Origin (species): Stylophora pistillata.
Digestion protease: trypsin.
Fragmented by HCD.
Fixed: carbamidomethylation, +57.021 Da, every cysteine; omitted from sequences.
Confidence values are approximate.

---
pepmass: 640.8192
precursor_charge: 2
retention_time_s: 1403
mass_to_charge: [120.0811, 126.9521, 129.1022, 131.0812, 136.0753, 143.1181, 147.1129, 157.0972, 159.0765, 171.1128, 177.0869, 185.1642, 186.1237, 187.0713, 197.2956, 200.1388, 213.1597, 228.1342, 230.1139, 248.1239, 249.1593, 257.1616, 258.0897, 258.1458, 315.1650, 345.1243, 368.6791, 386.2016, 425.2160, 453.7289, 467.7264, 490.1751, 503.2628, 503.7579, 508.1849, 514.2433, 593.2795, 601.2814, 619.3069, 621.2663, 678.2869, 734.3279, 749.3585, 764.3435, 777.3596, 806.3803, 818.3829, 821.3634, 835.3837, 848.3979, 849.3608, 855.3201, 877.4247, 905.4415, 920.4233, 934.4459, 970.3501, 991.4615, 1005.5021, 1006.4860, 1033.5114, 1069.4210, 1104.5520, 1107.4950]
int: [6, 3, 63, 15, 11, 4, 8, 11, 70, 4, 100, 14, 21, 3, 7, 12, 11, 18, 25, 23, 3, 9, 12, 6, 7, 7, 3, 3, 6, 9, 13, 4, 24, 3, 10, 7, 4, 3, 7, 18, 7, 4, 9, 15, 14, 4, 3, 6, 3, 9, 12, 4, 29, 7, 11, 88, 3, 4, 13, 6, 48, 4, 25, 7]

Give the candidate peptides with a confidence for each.
AGKPCSYIGVASA
Certainty: 99%

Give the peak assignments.
129.1022 int(GV-CO), 136.0753 Y immonium, 143.1181 int(IG-CO), 157.0972 int(GV), 159.0765 y2-H2O+, 171.1128 int(IG), 177.0869 y2+, 186.1237 int(GK), 228.1342 int(GVA), 230.1139 y3-H2O+, 248.1239 y3+, 257.1616 b3+, 258.0897 int(PC), 258.1458 int(VAS), 315.1650 int(GVAS), 345.1243 int(PCS), 386.2016 y5-H2O+, 467.7264 b9++, 508.1849 int(PCSY), 514.2433 b5+, 601.2814 b6+, 621.2663 int(PCSYI), 764.3435 b7+, 877.4247 b8+, 934.4459 b9+, 1033.5114 b10+, 1104.5520 b11+

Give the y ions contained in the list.
y2 and y3.

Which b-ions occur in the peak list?
b3, b5, b6, b7, b8, b9, b10 and b11.